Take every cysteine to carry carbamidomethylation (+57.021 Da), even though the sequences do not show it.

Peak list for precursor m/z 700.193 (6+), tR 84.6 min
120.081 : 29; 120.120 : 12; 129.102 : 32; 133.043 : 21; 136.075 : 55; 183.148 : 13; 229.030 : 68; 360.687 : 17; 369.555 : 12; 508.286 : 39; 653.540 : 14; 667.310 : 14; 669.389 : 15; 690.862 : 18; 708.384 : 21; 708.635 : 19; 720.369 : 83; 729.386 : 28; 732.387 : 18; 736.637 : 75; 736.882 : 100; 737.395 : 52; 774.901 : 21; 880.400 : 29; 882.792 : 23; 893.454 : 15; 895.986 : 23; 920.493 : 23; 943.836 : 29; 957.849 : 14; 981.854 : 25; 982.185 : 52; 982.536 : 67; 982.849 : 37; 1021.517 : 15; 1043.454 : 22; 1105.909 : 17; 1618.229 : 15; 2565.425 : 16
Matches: {"KAVAFQNPQTHVIENLHAAAYRNALANPLYCPDYRIG": "60%"}
Precursor neutral mass: 4195.114 Da
Peaks accounted for: {"y4": 508.286, "y6 +PD": 720.369, "y6^2": 360.687, "y7 +C": 880.400, "y8 +Y": 1043.454, "b16^2": 895.986, "b26^3": 943.836, "b27^3 +N": 981.854, "F immonium": 120.081, "C(cam) immonium": 133.043, "Y immonium": 136.075, "b27^3 M+1": 982.185}

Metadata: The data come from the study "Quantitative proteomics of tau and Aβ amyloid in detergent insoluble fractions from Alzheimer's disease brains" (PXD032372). The sample is from Homo sapiens. Recorded for this sample: material: frontal cortex; clinical group: Alzheimer's disease. Digestion was done with Lys-N. Instrument and fragmentation method: Orbitrap Eclipse, HCD.